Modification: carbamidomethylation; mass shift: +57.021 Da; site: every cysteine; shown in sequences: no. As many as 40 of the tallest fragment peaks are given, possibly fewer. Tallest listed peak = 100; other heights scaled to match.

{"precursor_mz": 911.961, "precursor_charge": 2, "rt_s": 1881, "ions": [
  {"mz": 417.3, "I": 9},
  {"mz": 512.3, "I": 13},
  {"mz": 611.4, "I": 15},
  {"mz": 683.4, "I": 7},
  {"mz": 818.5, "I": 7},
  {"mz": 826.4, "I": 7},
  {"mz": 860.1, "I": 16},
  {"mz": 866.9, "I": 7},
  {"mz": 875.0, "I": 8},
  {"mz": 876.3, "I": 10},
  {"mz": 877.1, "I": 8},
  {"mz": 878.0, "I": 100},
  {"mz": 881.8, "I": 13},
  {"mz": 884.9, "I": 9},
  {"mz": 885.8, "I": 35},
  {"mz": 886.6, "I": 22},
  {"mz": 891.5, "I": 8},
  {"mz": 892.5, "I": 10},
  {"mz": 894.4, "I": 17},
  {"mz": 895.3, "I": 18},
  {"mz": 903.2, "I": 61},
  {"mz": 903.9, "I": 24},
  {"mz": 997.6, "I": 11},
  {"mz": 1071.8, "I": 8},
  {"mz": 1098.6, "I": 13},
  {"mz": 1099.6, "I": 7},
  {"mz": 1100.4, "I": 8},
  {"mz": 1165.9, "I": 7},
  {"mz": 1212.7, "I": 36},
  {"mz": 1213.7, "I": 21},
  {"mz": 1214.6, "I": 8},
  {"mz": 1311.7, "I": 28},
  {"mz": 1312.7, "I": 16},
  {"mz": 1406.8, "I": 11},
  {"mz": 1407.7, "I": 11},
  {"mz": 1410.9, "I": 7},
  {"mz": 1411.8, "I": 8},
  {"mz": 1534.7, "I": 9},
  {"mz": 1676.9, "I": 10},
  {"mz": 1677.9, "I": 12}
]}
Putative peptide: AEVIVVNTCCFIQAAK
How sure: 0.99
Formula: C79H131N21O24S2
Monoisotopic mass: 1821.9117 Da
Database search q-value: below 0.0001
Protein's organism: Eubacterium limosum
Residues the ladder does not order: A1-I4, C9-I12
What each peak is: 417.3 -> y4 | 997.6 -> y8 | 1098.6 -> y9 | 1212.7 -> y10 | 1311.7 -> y11 | 1410.9 -> y12 | 512.3 -> b5 | 611.4 -> b6 | 826.4 -> b8 | 1406.8 -> b12 | 1534.7 -> b13 | 1676.9 -> b15 | 903.2 -> p-H2O++ | 1099.6 -> y9 isotope | 1213.7 -> y10 isotope | 1312.7 -> y11 isotope | 1407.7 -> b12 isotope | 1677.9 -> b15 isotope

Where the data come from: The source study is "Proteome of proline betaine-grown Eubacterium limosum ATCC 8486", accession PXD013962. Origin (species): Eubacterium limosum. Recorded for this sample: strain: ATCC 8486; material: cells; medium: defined medium with 50 mM proline betaine; treatment: growth substrate proline betaine. Digestion of the proteins employed trypsin. Spectra from Orbitrap Fusion. Fragments were measured at unit resolution, so match them within 0.5 m/z.